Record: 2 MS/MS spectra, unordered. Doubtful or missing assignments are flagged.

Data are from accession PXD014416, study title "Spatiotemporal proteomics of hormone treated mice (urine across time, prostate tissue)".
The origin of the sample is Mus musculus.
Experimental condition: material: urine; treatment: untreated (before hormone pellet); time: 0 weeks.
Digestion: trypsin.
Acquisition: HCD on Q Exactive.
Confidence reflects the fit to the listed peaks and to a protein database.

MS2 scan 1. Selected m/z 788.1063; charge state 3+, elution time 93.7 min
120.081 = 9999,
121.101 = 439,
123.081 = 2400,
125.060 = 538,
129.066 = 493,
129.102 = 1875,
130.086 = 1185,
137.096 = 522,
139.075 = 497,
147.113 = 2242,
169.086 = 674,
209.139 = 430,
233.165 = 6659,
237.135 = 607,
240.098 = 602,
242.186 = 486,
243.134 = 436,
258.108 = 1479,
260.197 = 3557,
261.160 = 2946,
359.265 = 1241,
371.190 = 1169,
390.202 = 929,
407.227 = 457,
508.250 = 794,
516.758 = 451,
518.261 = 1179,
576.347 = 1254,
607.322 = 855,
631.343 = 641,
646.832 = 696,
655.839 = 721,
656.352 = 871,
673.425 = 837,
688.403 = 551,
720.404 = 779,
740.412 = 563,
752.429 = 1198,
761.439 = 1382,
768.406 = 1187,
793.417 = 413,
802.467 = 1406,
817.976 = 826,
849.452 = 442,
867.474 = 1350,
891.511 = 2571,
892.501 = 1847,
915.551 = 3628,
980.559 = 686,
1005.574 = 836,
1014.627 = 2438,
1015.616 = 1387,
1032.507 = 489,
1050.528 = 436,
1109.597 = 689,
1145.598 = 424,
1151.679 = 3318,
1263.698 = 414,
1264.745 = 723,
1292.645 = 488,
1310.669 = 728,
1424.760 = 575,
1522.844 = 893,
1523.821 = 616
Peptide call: GGRGGGRGGLGLQSESLVYTSILK
Confidence: unlikely
Also possible: KQIENARM(+15.99)FGVPVVVAVNVFK at M+1 [unlikely]
More than one sequence is compatible with the scan.
What each peak is (best match):
m/z 147.113: y1
m/z 260.197: y2
m/z 129.102: y1-H2O
m/z 130.086: y1-NH3
m/z 242.186: y2-H2O
m/z 980.559: y19-H2O++

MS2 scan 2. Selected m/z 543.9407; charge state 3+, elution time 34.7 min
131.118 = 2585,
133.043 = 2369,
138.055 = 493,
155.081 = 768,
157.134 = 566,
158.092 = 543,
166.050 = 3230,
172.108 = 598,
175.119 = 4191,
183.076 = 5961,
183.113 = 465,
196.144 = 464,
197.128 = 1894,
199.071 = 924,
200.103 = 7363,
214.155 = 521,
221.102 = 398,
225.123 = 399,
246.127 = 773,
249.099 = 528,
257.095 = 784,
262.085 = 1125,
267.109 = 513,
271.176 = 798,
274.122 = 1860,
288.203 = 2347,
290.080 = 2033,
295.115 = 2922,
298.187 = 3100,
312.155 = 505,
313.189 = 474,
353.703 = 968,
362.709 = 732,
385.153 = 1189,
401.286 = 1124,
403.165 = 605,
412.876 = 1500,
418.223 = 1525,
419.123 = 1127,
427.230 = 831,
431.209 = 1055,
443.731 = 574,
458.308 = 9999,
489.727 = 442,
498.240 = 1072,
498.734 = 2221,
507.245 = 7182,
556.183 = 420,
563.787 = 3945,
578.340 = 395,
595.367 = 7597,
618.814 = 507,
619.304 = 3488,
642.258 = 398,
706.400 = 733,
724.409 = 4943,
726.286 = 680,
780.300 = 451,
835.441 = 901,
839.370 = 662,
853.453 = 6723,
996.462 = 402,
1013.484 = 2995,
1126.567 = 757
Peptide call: no confident match